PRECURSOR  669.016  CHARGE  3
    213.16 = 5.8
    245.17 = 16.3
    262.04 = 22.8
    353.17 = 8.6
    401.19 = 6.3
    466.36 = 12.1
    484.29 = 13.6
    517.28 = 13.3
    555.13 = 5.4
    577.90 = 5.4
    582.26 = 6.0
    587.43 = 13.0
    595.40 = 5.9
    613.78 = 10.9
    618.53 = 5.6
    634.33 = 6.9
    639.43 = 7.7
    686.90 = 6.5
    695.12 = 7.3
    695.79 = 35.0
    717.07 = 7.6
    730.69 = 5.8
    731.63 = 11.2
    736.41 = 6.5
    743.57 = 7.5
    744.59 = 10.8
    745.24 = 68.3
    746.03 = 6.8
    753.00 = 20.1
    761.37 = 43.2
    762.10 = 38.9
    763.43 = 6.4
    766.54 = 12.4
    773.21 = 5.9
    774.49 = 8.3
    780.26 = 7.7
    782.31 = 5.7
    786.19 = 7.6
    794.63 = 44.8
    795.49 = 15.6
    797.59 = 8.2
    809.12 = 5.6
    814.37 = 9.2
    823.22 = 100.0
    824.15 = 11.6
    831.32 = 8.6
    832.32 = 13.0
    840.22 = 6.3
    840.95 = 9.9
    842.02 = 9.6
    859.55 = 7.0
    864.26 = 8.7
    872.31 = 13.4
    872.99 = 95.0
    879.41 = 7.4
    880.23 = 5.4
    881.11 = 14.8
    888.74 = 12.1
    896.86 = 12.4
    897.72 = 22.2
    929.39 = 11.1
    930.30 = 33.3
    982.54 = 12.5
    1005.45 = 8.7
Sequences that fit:
1. VIISAPSKDAPM(ox)YVVGVNE (0.98)
Mods: oxidation on M12; Monoisotopic mass: 2004.0238 Da; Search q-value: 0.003; Precursor neutral mass: 2004.026 Da; Termini: one end was not made by the enzyme
What each peak is: 262.04 [y2], 517.28 [y5], 761.37 [y14^2], 896.86 [y17^2], 213.16 [b2], 484.29 [b5], 982.54 [b10], 613.78 [b12^2], 695.79 [b13^2], 745.24 [b14^2], 794.63 [b15^2], 823.22 [b16^2], 872.31 [b17^2], 929.39 [b18^2], 401.19 [y4-NH3], 466.36 [b5-H2O]

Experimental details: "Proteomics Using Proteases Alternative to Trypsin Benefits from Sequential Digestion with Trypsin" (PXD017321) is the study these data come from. The analysed material came from Schizosaccharomyces pombe OY26. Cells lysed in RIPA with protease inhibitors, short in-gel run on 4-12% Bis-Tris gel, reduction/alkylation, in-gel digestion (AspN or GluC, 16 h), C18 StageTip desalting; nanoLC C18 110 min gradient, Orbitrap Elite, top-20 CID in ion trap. Sample details: strain: oy26; material: whole cell lysate; extract: in-gel digest with GluC. Proteolytic enzyme: Glu-C. Tandem mass spectra were obtained on LTQ Orbitrap Elite by means of CID fragmentation. Fragments were measured at unit resolution, so match them within 0.5 m/z.